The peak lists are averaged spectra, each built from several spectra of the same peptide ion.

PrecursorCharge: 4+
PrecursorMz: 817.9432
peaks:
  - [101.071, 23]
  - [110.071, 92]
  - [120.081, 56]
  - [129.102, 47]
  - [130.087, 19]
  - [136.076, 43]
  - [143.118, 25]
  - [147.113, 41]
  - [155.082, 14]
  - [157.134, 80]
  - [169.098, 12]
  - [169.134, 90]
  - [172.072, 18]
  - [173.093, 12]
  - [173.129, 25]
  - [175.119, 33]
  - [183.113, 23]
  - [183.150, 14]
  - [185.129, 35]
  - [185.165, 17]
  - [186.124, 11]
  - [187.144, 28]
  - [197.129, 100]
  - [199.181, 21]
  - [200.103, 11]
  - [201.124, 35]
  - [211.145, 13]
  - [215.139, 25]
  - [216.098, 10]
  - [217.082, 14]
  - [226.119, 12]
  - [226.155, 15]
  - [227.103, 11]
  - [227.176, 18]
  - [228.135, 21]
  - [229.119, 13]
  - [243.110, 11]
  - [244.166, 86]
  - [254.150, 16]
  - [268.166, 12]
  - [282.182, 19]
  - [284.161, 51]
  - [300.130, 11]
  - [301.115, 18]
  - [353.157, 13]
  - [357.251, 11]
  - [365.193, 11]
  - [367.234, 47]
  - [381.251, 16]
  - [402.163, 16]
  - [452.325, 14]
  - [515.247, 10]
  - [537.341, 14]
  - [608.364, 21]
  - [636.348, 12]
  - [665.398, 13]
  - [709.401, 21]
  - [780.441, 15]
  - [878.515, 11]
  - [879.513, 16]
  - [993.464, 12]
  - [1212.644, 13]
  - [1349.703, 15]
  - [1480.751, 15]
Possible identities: {"AIPVIGIGAGNVTDGQILVMHDAFGITGGHIPK": "90%"}
PTMs: none | Molecular formula: C147H238N40O42S | Calculated monoisotopic mass: 3267.7438 Da | Intensity explained: 49% | Protein match: 3-methyl-2-oxobutanoate hydroxymethyltransferase (panB, P31057) | Protein positions: 196-228 | Stretches of unproven order: A1-I2, I5-V19, D22-F24, G25-I26, T27-H30
Interpreted peaks: 101.07 (Imm-Q) | 110.07 (Imm-H) | 120.08 (Imm-F) | 129.10 (y1-H2O) | 130.09 (y1-NH3) | 147.11 (y1) | 157.13 (a2) | 185.13 (b2) | 216.10 (TGG internal) | 226.16 (y2-H2O) | 228.14 (GIG internal) | 243.11 (AGN internal) | 244.17 (y2) | 282.18 (b3) | 300.13 (GAGN internal) | 301.12 (DGQ internal) | 353.16 (TGGH internal) | 357.25 (y3) | 365.19 (GGHI internal) | 367.23 (PVIG internal) | 381.25 (b4) | 402.16 (TDGQ internal) | 537.34 (PVIGIG internal) | 709.40 (y7) | 879.51 (y9) | 1212.64 (y12) | 1349.70 (y13) | 1480.75 (y14)

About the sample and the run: The specimen is from Escherichia coli. How were the ions fragmented? By HCD.